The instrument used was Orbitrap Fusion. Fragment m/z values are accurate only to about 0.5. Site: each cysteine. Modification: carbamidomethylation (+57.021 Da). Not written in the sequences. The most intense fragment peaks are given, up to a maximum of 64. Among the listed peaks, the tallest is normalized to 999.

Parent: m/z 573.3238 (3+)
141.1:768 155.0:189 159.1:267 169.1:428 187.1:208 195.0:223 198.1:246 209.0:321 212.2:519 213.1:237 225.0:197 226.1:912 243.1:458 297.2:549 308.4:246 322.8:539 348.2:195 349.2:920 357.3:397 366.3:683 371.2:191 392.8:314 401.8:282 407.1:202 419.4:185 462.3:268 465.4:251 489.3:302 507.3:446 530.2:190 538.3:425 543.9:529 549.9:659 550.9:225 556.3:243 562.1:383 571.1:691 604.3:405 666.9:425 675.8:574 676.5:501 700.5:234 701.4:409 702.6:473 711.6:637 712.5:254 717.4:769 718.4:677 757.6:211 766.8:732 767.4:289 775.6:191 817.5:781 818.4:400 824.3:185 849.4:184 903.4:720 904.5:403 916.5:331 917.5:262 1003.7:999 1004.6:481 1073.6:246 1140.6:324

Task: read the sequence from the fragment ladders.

For precursor m/z 573.3238 and charge 3+: neutral mass 1716.950 Da.

y-ion ladder, read starting at the C-terminus, from H2O plus a proton (19.018):
y ion 155.0: +136.0 = a stretch of undetermined residues
y ion 212.2: +57.2 = G
y ion 349.2: +137.0 = H
y ion 462.3: +113.1 = L/I
y ion 718.4: +256.1 = a mass that would fit K/Q + K/Q
y ion 817.5: +99.1 = V
y ion 916.5: +99.0 = V
y ion 1003.7: +87.2 = S
y ion 1140.6: +136.9 = H
Beyond the last y ion, up to the whole peptide (MH+): 577.4 = a stretch of undetermined residues

b series, read from the N-terminus, beginning at a proton (1.007):
b2 169.1: +168.1 = a gap that fits A + P (order open)
b3 297.2: +128.1 = K/Q
b5 465.4: +168.2 = a gap that fits A + P (order open)

Between the cleavages of b 465.4 and y 1140.6, by the precursor mass: 113.0 = L/I

So far the sequence reads [168.1](K/Q)[168.2]LHSVV[256.1]LHG[136.0], with masses in place of the unread parts. Read L as L or I.

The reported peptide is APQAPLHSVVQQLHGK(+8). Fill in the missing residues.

The gap of 168.1 is AP, calculated 168.090.
The gap of 168.2 is AP, calculated 168.090.
The gap of 256.1 is QQ, calculated 256.117.
The gap of 136.0 is K(+8), calculated 136.109.
Whole peptide: calculated 1716.951 Da, measured 1716.950.

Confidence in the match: confident
Peak identities:
| m/z | ion |
|---|---|
| 141.1 | a2 |
| 155.0 | y1 |
| 169.1 | b2 |
| 195.0 | y2-NH3 |
| 212.2 | y2 |
| 297.2 | b3 |
| 349.2 | y3 |
| 401.8 | b8 2+ |
| 462.3 | y4 |
| 465.4 | b5 |
| 549.9 | y15 3+ |
| 571.1 | y10 2+ |
| 675.8 | y12 2+ |
| 700.5 | y6-H2O |
| 711.6 | y13 2+ |
| 718.4 | y6 |
| 775.6 | y14 2+ |
| 817.5 | y7 |
| 818.4 | y7 13C |
| 824.3 | y15 2+ |
| 916.5 | y8 |
| 1003.7 | y9 |
| 1004.6 | y9 13C |
| 1140.6 | y10 |